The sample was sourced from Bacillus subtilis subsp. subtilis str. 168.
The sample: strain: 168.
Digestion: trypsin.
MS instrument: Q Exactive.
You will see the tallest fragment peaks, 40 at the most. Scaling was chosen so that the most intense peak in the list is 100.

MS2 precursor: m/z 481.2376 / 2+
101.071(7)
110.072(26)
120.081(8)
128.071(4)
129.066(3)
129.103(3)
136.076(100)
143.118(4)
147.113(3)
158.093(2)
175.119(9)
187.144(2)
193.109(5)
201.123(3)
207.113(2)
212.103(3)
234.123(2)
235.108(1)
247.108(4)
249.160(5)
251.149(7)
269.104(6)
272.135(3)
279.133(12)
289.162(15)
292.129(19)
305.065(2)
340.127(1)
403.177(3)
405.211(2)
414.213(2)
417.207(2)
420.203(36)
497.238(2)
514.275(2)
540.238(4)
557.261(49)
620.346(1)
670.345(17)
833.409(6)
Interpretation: GAYLHMGGR
Reliability: high
Precursor mass error: +0.7 ppm; Cleavages seen: 6 of 8; From protein: Elongation factor Ts (tsf, P80700); Position in protein: 153-161; Observed mass: 960.461 Da; Specificity: one end was not made by the enzyme
Fragment ions: y1 (175.119), y3 (289.162), y4 (420.203), y5 (557.261), y5++ (279.133), y6 (670.345), y7 (833.409), y7++ (417.207), b2 (129.066), b3 (292.129), b4 (405.211), y1-NH3 (158.093), y3-NH3 (272.135), y4-NH3 (403.177), y5-NH3 (540.238), a2 (101.071), int. AY-CO (207.113), int. AY (235.108), int. LH (251.149), int. HM (269.104), int. YLH (414.213), immonium H (110.072), immonium Y (136.076)